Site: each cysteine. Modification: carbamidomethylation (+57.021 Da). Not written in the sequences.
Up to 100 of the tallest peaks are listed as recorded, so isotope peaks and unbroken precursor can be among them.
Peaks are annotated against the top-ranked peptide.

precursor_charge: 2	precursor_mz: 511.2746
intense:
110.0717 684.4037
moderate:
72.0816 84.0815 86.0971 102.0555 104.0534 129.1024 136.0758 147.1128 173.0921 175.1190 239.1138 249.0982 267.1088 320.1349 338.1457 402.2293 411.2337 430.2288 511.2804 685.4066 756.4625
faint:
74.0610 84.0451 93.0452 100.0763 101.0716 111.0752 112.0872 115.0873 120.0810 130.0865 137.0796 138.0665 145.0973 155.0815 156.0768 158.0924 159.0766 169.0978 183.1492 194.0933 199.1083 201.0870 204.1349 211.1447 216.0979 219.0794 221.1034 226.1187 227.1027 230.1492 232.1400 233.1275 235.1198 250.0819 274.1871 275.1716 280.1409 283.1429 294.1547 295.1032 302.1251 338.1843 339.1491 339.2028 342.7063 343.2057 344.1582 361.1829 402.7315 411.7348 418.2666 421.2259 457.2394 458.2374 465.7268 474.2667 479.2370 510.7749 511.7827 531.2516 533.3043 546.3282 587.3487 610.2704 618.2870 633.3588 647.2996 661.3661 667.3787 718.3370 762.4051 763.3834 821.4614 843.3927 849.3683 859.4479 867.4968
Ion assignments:
- y1, 175.1190
- y3, 361.1829
- y4, 474.2667
- y5, 587.3487
- y6, 684.4037
- y6(2+), 342.7063
- y7, 821.4614
- y7(2+), 411.2337
- b2, 201.0870
- b3, 338.1457
- b6, 661.3661
- y1-17, 158.0924
- y3-17, 344.1582
- y4-17, 457.2394
- y6-17, 667.3787
- y7-18(2+), 402.2293
- b3-18, 320.1349
- a2, 173.0921
- PL-28 internal, 183.1492
- PL internal, 211.1447
- HP internal, 235.1198
- EH-28 internal, 239.1138
- EH-18 internal, 249.0982
- EH internal, 267.1088
- imm E-18, 84.0451
- imm L/I, 86.0971
- imm E, 102.0555
- imm H, 110.0717
- imm R-17, 112.0872
- imm H M+1, 111.0752
- b3 M+1, 339.1491
- y6(2+) M+1, 343.2057
- y7-18(2+) M+1, 402.7315
- y7(2+) M+1, 411.7348
- y6 M+1, 685.4066
Candidate: AEHPLIGER
Assignment confidence: confident
Modified residues: none; Monoisotopic mass: 1020.5352 Da; Precursor mass error: -0.6 ppm; Matched intensity: 61%; Cleavages seen: 6 of 8; Observed mass: 1020.535 Da; Stretches of unproven order: A1-E2, G7-E8

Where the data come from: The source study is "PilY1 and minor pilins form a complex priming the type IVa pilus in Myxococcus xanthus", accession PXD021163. The biological source of the sample is Myxococcus xanthus DK 1622. Recorded for this sample: strain: DK1622 derivative. Digestion was done with trypsin. Instrument | Q Exactive.